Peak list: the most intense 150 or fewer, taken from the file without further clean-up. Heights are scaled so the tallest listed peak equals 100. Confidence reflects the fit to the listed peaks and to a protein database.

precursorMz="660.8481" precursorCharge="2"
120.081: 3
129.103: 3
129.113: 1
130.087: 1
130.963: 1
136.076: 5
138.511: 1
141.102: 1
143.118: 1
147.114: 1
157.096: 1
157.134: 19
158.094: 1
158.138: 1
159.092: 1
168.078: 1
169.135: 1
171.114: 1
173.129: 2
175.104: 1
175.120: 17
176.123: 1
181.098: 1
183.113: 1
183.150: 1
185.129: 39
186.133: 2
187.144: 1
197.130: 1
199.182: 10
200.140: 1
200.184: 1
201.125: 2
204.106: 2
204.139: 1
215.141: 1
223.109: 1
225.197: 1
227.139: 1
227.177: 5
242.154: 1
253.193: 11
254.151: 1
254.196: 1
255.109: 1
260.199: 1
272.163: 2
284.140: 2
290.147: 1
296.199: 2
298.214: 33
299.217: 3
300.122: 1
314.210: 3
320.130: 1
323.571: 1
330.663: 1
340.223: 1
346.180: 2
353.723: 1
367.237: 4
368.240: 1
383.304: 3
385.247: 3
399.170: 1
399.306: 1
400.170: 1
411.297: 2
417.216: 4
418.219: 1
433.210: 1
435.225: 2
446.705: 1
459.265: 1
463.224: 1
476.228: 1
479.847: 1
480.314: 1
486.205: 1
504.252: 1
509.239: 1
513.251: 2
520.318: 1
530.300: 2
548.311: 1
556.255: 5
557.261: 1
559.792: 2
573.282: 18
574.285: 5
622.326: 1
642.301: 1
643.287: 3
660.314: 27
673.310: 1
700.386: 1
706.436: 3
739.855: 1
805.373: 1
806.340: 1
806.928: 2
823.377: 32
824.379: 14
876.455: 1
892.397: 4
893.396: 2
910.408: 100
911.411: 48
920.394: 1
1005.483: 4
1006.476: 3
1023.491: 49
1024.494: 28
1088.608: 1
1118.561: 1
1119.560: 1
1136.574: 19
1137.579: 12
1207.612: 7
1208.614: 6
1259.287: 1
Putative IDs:
- IALLSYSPWDR (confidence 0.99)
Mods: none
Monoisotopic mass: 1319.6874 Da
Bonds covered: 10 of 10
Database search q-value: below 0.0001
Neutral mass: 1319.682 Da
Assigned peaks: 129.113 = imm R, 136.076 = imm Y, 157.134 = a(2), 158.094 = y(1)-NH3, 158.138 = a(2) isotope, 159.092 = imm W, 173.129 = int LS-CO, 175.120 = y(1), 176.123 = y(1) isotope, 183.113 = int LS-H2O, 185.129 = b(2), 186.133 = b(2) isotope, 199.182 = int LL-CO, 200.184 = int LL-CO isotope, 201.125 = int LS, 227.177 = int LL, 284.140 = int PW, 290.147 = y(2), 296.199 = int LLS-H2O, 298.214 = b(3), 299.217 = b(3) isotope, 314.210 = int LLS, 330.663 = y(5)²⁺, 383.304 = a(4), 385.247 = int ALLS, 399.170 = int PWD, 411.297 = b(4), 446.705 = y(7)-H2O²⁺, 476.228 = y(3), 480.314 = b(5)-H2O, 556.255 = y(4)-NH3, 557.261 = y(4)-NH3 isotope, 559.792 = y(9)-H2O²⁺, 573.282 = y(4), 574.285 = y(4) isotope, 642.301 = y(5)-H2O, 643.287 = y(5)-NH3, 805.373 = y(6)-H2O, 806.340 = y(6)-NH3, 823.377 = y(6), 824.379 = y(6) isotope, 892.397 = y(7)-H2O, 893.396 = y(7)-H2O isotope, 910.408 = y(7), 911.411 = y(7) isotope, 1005.483 = y(8)-H2O, 1023.491 = y(8), 1024.494 = y(8) isotope, 1118.561 = y(9)-H2O, 1119.560 = y(9)-H2O isotope, 1136.574 = y(9), 1137.579 = y(9) isotope, 1207.612 = y(10), 1208.614 = y(10) isotope

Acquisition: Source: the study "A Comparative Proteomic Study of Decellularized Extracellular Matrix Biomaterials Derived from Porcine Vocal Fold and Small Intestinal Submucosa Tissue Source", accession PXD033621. The sample was sourced from Sus scrofa. Experimental condition: material: vocal fold; treatment: decellularized. Proteins were digested with trypsin. What were the spectra measured on? Orbitrap Fusion.